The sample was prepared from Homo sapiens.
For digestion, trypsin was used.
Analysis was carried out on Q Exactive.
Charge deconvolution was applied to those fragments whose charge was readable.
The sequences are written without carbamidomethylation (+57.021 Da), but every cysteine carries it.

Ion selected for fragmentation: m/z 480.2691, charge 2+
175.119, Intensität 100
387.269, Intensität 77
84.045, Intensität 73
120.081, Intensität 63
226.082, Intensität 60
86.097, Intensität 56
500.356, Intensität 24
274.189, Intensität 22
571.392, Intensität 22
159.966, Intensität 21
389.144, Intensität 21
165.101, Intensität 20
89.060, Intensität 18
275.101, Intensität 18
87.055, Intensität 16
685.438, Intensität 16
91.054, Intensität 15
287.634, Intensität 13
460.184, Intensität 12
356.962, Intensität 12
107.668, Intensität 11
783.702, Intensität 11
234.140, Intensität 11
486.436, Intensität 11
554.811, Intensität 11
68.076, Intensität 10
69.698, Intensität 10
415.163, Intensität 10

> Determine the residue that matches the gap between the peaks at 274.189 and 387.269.
Taking the difference yields 113.080, in agreement with leucine or isoleucine (L/I), residue mass 113.084.

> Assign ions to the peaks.
274.19 -> y2 +RV | 387.27 -> y3 +L | 500.36 -> y4 +L | 571.39 -> y5 +A | 389.14 -> b4 | 460.18 -> b5 +A | 84.05 -> imm. E-H2O | 86.10 -> imm. L/I

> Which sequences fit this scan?
MEGAALLRV (95%)